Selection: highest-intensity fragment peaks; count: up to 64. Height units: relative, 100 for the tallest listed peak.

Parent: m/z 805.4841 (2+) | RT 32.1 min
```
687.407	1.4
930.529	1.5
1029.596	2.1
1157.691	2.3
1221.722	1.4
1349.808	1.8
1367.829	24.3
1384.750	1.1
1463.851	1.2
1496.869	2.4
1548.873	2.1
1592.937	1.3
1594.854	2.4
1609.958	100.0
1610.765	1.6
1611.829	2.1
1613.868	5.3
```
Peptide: IEPIKVKDVIEAQK (0.99)
Modified residues: none | Chemical formula: C73H128N18O22 | Explained intensity: 89% | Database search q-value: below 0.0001 | Protein: Branched-chain-amino-acid aminotransferase (D1632_09780, A0A3M7LCS0) | Measured neutral mass: 1608.954 Da
Peak annotations: precursor = 1609.958; y12 = 1367.829; y13 = 1496.869; y10 = 1157.691; y9 = 1029.596; y12-H2O = 1349.808; y8 = 930.529; y6 = 687.407; b13 = 1463.851

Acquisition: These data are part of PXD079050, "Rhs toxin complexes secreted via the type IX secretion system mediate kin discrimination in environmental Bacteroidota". The analysed material came from Chryseobacterium nematophagum. Recorded for this sample: material: culture supernatant (secreted proteins); genotype: wild type; time: overnight culture; extract: TCA precipitation. Proteins were cut into peptides with trypsin. Note that the instrument was timsTOF HT.